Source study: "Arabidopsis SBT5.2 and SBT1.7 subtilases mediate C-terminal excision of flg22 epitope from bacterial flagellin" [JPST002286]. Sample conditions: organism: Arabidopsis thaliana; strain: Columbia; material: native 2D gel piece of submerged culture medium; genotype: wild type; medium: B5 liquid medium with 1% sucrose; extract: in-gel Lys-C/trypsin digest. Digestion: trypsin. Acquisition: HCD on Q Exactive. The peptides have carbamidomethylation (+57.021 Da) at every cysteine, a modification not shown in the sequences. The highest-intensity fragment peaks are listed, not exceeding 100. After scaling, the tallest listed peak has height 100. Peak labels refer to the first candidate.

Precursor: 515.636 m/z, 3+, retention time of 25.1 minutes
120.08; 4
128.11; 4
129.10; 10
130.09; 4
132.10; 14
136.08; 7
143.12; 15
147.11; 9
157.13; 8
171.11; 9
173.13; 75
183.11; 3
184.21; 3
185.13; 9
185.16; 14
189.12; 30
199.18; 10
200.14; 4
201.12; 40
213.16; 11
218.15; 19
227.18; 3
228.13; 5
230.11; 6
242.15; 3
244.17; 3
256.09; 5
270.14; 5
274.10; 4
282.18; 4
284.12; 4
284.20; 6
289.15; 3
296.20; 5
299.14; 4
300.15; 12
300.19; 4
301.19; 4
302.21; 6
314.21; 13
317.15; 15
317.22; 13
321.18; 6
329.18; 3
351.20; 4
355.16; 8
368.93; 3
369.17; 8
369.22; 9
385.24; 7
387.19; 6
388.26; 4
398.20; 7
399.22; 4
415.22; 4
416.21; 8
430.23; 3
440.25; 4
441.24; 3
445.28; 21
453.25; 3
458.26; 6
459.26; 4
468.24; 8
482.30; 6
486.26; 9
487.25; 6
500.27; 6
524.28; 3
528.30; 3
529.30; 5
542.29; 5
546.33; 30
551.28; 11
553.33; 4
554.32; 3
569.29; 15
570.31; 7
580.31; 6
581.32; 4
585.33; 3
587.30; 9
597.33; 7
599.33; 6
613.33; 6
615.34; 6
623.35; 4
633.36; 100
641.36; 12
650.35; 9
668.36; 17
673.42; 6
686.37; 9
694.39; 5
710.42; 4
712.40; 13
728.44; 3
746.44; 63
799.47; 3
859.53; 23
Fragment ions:
mz,ion
129.10,y1-H2O
130.09,y1-NH3
143.12,int AV-CO
147.11,y1
157.13,int LA-CO
171.11,int AV
173.13,a2
183.11,b2-H2O
185.13,int LA
185.16,int VL-CO
199.18,int II-CO
200.14,y2-H2O
201.12,b2
213.16,int VL
218.15,y2
227.18,int II
228.13,int GAV
230.11,int TGA
242.15,int AVA
256.09,int ADS-H2O
274.10,int ADS
284.20,int VLA
296.20,b3-H2O
300.15,int LAD
300.19,y3-NH3
314.21,b3
317.15,int STGA
317.22,y3
329.18,int TGAV
385.24,b4
387.19,int LADS
388.26,y4
399.22,int VLAD
415.22,int DSVI
445.28,y5
500.27,b5
529.30,y6-NH3
546.33,y6
569.29,b6-H2O
587.30,b6
615.34,y7-H2O
633.36,y7
668.36,b7-H2O
686.37,b7
728.44,y8-H2O
746.44,y8
859.53,y9
Top hit: TVLADSVIISTGAVAK (confidence 99%)
Explained intensity: 67% | Cleavages seen: 14 of 15 | Precursor neutral mass: 1543.886 Da | Stretches of unproven order: T1-V2